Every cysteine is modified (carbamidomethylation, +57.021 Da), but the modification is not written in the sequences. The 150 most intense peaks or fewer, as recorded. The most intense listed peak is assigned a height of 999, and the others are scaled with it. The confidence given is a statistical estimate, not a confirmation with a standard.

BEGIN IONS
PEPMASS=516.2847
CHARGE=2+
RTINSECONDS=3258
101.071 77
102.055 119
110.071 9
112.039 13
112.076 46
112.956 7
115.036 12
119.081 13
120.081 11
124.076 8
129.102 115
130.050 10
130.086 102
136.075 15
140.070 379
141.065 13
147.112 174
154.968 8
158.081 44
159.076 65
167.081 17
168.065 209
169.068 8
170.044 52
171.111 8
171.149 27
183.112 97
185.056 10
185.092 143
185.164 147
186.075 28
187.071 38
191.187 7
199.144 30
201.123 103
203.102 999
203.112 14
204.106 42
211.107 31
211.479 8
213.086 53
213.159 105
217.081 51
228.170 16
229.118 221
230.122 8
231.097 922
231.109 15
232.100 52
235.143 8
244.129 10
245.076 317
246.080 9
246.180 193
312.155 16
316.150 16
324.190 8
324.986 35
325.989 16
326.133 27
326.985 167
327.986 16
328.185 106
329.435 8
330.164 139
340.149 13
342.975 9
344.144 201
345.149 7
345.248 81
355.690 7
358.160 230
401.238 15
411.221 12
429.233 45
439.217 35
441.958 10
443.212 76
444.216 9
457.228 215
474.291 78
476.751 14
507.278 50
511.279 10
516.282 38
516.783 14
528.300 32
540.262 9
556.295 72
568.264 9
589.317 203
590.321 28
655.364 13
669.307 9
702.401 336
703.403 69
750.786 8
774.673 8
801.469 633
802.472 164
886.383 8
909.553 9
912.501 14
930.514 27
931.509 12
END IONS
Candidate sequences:
1. TEVIDEVVK 0.99
Modified residues: none; Formula: C45H78N10O17; Intensity explained: 77%; Bond coverage: 8 of 8; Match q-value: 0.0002; Measured neutral mass: 1030.555 Da
Annotated peaks: immonium E at 102.055, y1-H2O at 129.102, y1-NH3 at 130.086, y1 at 147.112, internal VV-CO at 171.149, internal VI-CO at 185.164, internal VV at 199.144, internal EV-CO at 201.123, a2 at 203.102, a2 M+1 at 204.106, internal EV-H2O at 211.107, b2-H2O at 213.086, internal VI at 213.159, internal DE-CO at 217.081, y2-H2O at 228.170, internal EV at 229.118, internal EV M+1 at 230.122, b2 at 231.097, b2 M+1 at 232.100, internal DE at 245.076, internal DE M+1 at 246.080, y2 at 246.180, b3-H2O at 312.155, internal DEV-H2O at 326.133, internal VID at 328.185, b3 at 330.164, internal IDE-H2O at 340.149, internal DEV at 344.144, internal DEV M+1 at 345.149, y3 at 345.248, internal IDE at 358.160, y7^2 at 401.238, internal DEVV at 443.212, internal DEVV M+1 at 444.216, internal EVID at 457.228, y4 at 474.291, precursor-H2O^2 at 507.278, precursor^2 at 516.282, precursor^2 M+1 at 516.783, b5-H2O at 540.262, y5 at 589.317, y5 M+1 at 590.321, b6-H2O at 669.307, y6 at 702.401, y6 M+1 at 703.403, y7 at 801.469, y7 M+1 at 802.472, y8-H2O at 912.501, y8 at 930.514, y8 M+1 at 931.509

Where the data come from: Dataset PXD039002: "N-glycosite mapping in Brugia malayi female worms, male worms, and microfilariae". Organism(s): Brugia malayi. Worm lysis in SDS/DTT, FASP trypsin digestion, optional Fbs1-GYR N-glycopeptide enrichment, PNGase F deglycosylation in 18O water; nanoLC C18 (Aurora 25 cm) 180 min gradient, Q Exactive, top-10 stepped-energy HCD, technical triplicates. The sample: material: whole worms; time: adult female; treatment: PNGase F deglycosylation in 18O water; extract: total tryptic peptides (no enrichment). Digestion protease: trypsin. MS instrument: Q Exactive | fragmentation: HCD.